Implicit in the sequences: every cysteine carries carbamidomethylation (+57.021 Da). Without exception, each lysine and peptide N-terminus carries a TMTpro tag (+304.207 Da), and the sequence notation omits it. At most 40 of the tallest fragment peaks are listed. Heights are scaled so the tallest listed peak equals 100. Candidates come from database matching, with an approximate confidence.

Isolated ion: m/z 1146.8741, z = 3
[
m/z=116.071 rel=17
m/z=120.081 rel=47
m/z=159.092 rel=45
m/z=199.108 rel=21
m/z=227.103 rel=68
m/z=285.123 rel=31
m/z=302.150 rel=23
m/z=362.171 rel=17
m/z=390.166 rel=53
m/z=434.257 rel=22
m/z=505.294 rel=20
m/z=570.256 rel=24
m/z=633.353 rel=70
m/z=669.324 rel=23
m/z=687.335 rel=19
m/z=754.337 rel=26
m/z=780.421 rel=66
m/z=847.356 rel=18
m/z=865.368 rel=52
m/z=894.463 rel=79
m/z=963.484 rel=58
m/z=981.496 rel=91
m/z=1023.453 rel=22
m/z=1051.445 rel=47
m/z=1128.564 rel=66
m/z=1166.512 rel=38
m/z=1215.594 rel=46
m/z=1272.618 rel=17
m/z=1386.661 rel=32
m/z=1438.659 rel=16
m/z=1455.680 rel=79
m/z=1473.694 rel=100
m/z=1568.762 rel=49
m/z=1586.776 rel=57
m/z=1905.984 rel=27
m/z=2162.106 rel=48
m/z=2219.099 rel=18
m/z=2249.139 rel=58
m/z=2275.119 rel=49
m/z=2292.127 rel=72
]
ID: EAQFNSFSGNSLPEYPTVPSYSTSGGQWP (0.99)
PTMs: only the fixed ones
Explained intensity: 72%
Bonds covered: 15 of 28
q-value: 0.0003
Species: Rattus norvegicus
Precursor neutral mass: 3437.600 Da
Assigned peaks: 116.071 y1, 120.081 Imm-F, 159.092 Imm-W, 199.108 internal PT, 227.103 internal PE, 302.150 y2, 362.171 internal YPT, 390.166 internal PEY, 434.257 b1, 505.294 b2, 633.353 b3, 687.335 internal PEYPTV, 780.421 b4, 894.463 b5, 963.484 b6-H2O, 981.496 b6, 1051.445 y10-H2O, 1128.564 b7, 1166.512 y11, 1215.594 b8, 1272.618 b9, 1386.661 b10, 1455.680 b11-H2O, 1473.694 b11, 1568.762 b12-H2O, 1586.776 b12

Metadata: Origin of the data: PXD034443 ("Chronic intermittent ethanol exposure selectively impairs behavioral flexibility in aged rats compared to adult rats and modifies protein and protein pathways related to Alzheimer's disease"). The sample is from Rattus norvegicus. Sample details: material: hippocampus; time: aged (70 weeks old at start); tmt mix: ethanol gavage and water gavage rats; fraction: 22. Proteins were cut into peptides with trypsin. MS instrument: Q Exactive HF.